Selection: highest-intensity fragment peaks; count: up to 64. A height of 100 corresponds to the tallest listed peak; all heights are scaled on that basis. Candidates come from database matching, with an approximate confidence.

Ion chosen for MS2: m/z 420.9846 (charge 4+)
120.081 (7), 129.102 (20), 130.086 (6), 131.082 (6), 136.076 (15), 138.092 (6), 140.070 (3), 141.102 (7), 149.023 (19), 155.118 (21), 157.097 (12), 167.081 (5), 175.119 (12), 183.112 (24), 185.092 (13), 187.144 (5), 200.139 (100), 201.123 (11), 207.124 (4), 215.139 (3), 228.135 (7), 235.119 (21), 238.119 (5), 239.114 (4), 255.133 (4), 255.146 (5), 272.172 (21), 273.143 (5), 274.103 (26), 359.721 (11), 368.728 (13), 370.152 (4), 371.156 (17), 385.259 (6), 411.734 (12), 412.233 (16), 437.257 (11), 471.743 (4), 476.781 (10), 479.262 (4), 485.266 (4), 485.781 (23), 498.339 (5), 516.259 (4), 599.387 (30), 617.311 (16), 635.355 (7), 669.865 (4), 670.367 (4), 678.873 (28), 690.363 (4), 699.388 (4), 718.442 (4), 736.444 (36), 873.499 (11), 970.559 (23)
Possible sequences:
1. NLPSADLPHHTLLPR 99%
Molecular formula: C75H121N23O21
Mass error: -0.9 ppm
Matched intensity: 69%
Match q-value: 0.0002
Neutral mass: 1679.909 Da
Order not fixed by the main ion series: N1-L2, A5-L7
Identified fragments:
157.097	int PS-CO
167.081	int PS-H2O
175.119	y(1)
185.092	int PS
187.144	int TL-CO
200.139	a(2)
207.124	int PH-CO
215.139	int TL
228.135	b(2)
235.119	int PH
239.114	int HT
255.146	y(2)-NH3
272.172	y(2)
274.103	int SAD
359.721	y(6)-H2O++
368.728	y(6)++
371.156	int PSAD
385.259	y(3)
437.257	y(7)++
476.781	y(8)-H2O++
485.266	y(13)+++
485.781	y(8)++
498.339	y(4)
599.387	y(5)
635.355	y(11)++
669.865	y(12)-H2O++
670.367	y(12)-NH3++
678.873	y(12)++
699.388	int PHHTLL
718.442	y(6)-H2O
736.444	y(6)
873.499	y(7)
970.559	y(8)

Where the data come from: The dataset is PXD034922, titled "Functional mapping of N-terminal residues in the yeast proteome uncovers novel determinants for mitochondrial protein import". Sample: Saccharomyces cerevisiae. The peptides result from digestion with trypsin. Peptides were fragmented with HCD and the spectra were recorded on Q Exactive.